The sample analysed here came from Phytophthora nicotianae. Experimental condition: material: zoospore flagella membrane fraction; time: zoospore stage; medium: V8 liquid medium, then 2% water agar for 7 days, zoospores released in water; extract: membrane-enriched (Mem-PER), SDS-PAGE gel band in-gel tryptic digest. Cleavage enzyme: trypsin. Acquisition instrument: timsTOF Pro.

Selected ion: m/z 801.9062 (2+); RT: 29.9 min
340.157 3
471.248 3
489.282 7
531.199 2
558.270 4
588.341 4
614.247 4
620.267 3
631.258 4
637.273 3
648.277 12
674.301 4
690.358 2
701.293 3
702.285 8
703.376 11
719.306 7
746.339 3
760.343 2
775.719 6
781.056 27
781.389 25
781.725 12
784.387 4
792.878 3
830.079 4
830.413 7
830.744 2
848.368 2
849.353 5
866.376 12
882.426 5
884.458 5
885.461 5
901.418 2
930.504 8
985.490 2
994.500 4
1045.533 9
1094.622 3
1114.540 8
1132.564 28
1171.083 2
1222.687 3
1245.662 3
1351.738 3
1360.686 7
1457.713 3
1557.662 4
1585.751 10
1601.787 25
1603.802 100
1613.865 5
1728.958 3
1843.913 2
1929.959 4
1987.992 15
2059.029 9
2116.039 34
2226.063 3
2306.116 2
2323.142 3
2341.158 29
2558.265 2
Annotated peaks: {"y4": 489.282, "y5 +V": 588.341, "y6 +D": 703.376, "y8 +QV": 930.504, "y9 +N[Deamidated]": 1045.533, "y10 +S": 1132.564, "y11 +I": 1245.662, "y12 +D": 1360.686, "b4": 471.248, "b5 +S": 558.270, "b10": 1114.540, "b3-H2O": 340.157, "b8-H2O": 882.426}
Call: EIDISN[Deamidated]QVDVSNLR - 98%
Mods: deamidation on N6
Formula: C66H111N19O27
Precursor error: +5.1 ppm
Share of listed intensity explained: 18%
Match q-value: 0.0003
From protein: Cytochrome b-c1 complex subunit Rieske, mitochondrial (AM587_10011233, W2M1B7)
Residues: 124-137
Neutral mass: 1601.798 Da
Order taken from the database: E1-I2, Q7-V8, S11-R14